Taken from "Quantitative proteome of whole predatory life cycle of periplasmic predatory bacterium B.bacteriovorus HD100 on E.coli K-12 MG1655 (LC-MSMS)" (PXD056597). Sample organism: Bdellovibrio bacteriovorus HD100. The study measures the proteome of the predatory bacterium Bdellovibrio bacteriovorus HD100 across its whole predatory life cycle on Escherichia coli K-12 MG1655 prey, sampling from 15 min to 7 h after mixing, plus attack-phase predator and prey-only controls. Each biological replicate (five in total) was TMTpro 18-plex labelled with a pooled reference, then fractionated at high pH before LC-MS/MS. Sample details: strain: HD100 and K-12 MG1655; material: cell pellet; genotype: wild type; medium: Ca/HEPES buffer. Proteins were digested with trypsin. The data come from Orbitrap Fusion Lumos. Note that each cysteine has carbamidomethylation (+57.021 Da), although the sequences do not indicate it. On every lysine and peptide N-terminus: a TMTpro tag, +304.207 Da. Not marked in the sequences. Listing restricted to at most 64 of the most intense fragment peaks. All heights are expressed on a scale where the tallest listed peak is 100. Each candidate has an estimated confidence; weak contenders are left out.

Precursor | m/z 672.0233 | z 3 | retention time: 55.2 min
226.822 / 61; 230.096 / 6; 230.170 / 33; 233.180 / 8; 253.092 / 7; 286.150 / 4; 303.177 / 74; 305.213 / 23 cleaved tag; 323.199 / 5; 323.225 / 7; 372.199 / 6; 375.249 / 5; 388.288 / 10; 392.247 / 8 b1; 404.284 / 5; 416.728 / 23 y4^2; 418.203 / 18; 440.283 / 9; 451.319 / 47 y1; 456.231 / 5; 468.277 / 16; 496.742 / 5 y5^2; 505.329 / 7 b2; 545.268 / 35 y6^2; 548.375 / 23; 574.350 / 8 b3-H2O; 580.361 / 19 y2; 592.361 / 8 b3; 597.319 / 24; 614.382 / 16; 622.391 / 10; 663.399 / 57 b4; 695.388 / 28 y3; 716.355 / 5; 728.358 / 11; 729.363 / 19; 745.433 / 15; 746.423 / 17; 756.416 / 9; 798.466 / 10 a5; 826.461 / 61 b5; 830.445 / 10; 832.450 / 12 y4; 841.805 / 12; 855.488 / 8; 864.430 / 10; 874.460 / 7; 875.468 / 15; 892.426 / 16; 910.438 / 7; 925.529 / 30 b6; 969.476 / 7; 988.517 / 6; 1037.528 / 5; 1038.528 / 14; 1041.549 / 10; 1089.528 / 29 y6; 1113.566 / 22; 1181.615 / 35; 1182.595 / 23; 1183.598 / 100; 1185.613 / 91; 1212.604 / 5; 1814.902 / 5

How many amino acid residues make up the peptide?
12 amino acid residues.

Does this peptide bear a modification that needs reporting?
No, nothing to report.

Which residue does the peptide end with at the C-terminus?
K (lysine).

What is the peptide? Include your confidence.
* SISAYVPCHDEK, 99%

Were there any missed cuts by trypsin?
No missed cleavages.

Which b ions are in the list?
b1, b2, b3, b4, b5 and b6.

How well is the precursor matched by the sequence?
theoretical_mz=672.0235; error=-0.3 ppm.